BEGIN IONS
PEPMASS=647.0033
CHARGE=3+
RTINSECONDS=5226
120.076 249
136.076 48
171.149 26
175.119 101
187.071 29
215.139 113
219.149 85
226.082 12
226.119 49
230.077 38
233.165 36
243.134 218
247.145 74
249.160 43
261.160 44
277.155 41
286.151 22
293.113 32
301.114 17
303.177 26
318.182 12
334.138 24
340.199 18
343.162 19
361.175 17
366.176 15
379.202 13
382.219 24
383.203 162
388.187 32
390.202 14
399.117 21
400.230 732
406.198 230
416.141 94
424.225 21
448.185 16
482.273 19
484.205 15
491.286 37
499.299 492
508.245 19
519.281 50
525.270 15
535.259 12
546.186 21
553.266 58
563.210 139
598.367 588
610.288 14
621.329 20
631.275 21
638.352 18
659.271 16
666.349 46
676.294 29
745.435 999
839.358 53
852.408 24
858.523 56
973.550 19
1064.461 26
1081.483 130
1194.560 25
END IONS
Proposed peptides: {"IEYLFGENDIFVVPQR": "99%"}
Modified residues: none | Intensity explained: 87% | Bond coverage: 13 of 15 | Protein match: Merozoite surface protein P92 (PF92, Q8ID66) | Taxon: Plasmodium falciparum | Observed mass: 1937.988 Da | Order not fixed by the main ion series: I1-E2, G6-E7
Annotated peaks: 136.08 [imm Y] | 175.12 [y1+] | 187.07 [internal GE] | 215.14 [a2+] | 219.15 [internal FV-CO] | 226.12 [internal PQ] | 230.08 [internal ND] | 233.17 [internal LF-CO] | 243.13 [b2+] | 247.15 [internal FV] | 249.16 [internal YL-CO] | 261.16 [internal LF] | 277.16 [internal YL] | 286.15 [y2-NH3+] | 293.11 [internal EY] | 301.11 [internal GEN] | 303.18 [y2+] | 318.18 [internal LFG] | 334.14 [internal FGE] | 343.16 [internal NDI] | 382.22 [y3-H2O+] | 383.20 [y3-NH3+] | 388.19 [b3-H2O+] | 400.23 [y3+] | 406.20 [b3+] | 416.14 [internal GEND] | 424.23 [internal YLF] | 448.19 [internal FGEN] | 482.27 [y4-NH3+] | 491.29 [a4+] | 499.30 [y4+] | 519.28 [b4+] | 553.27 [internal EYLF] | 598.37 [y5+] | 638.35 [a5+] | 666.35 [b5+] | 745.44 [y6+] | 852.41 [b7+] | 858.52 [y7+] | 973.55 [y8+] | 1064.46 [b9-NH3+] | 1081.48 [b9+] | 1194.56 [b10+]

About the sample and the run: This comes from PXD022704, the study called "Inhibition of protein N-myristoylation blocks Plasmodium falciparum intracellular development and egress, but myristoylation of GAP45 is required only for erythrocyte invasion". Biological source: Plasmodium falciparum 3D7. Conditions of this sample: strain: 3D7; material: schizont-stage parasites (saponin-lysed infected erythrocytes); treatment: vehicle (DMSO); time: 11 hours labelling, 34 to 45 hours post-invasion; medium: RPMI 1640 with Albumax II; extract: YnMyr-labelled proteins, neutravidin enriched. Protease: trypsin. Instrument = Q Exactive.